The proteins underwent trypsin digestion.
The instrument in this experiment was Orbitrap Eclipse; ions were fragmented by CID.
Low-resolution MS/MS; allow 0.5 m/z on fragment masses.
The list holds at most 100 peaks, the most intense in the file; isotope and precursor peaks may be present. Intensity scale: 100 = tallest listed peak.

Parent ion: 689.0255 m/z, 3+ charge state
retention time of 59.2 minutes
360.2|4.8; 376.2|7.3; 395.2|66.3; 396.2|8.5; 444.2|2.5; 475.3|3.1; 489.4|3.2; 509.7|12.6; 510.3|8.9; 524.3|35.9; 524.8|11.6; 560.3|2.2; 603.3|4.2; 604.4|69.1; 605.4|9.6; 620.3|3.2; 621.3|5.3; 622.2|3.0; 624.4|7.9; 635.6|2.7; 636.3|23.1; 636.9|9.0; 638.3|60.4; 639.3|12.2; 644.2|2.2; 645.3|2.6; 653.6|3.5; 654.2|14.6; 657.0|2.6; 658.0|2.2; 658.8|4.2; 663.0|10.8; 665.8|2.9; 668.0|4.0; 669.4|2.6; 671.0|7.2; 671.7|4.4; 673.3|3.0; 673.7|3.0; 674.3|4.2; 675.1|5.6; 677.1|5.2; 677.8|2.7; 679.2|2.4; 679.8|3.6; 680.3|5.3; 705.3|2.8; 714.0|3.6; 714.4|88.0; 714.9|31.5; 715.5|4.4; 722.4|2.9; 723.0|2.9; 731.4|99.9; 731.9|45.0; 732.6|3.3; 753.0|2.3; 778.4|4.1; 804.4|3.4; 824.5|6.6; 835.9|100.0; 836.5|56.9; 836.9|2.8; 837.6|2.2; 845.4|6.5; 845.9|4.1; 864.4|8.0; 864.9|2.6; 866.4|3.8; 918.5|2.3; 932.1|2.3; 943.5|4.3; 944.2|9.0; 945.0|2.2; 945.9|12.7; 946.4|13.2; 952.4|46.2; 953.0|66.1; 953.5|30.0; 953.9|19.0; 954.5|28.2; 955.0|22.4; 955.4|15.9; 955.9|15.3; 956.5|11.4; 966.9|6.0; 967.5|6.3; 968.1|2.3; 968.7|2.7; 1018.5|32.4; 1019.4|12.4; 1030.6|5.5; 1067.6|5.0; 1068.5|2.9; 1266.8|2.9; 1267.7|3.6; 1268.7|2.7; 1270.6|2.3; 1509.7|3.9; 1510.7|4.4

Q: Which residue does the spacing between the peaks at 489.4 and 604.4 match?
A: Observed difference: 115.0. Matching residue: aspartate (D). Residue mass: 115.0.

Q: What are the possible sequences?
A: [TMTpro]-ALDSLSRPPADQDGYR - 99%

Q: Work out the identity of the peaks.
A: 376.2 b1; 395.2 y3; 396.2 y3 13C; 489.4 b2; 509.7 y9++; 510.3 y4; 524.3 b7++; 604.4 b3; 605.4 b3 13C; 620.3 y5-H2O; 638.3 y5; 639.3 y5 13C; 657.0 b10++; 714.4 b11++; 731.4 y13++; 778.4 b12++; 804.4 b5; 824.5 y7; 835.9 b13++; 845.4 y15++; 864.4 b14++; 946.4 b15++; 1018.5 y9; 1019.4 y9 13C; 1030.6 b7-NH3